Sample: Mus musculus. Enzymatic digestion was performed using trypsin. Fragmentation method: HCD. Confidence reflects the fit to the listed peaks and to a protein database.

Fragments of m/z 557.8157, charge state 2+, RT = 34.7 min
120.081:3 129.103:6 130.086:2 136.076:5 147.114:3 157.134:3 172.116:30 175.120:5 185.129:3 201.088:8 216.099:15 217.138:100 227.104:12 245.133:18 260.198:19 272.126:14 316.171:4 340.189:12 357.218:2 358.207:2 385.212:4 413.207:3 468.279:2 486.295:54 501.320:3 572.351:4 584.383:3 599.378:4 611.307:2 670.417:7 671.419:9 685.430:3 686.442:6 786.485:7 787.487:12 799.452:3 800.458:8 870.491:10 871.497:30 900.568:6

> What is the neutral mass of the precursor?
From (m/z − 1.00728) × 2 we get 1113.617 Da.

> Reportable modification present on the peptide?
No, none.

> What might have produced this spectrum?
#1 MIAEAIPELK (99%)

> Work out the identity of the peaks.
129.103 y1-H2O | 130.086 y1-NH3 | 147.114 y1 | 157.134 int IA-CO | 185.129 int IA | 201.088 int AE | 217.138 a2 | 227.104 int PE | 245.133 b2 | 260.198 y2 | 272.126 int AEA | 316.171 b3 | 340.189 int IPE | 385.212 int IAEA | 468.279 y4-H2O | 486.295 y4 | 599.378 y5 | 670.417 y6 | 870.491 y8

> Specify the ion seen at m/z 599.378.
The identity of the m/z 599.378 peak is y5: the last 5 residues (IPELK), charge 1+.

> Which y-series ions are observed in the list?
y1, y2, y4, y5, y6 and y8.

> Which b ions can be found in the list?
b2 and b3.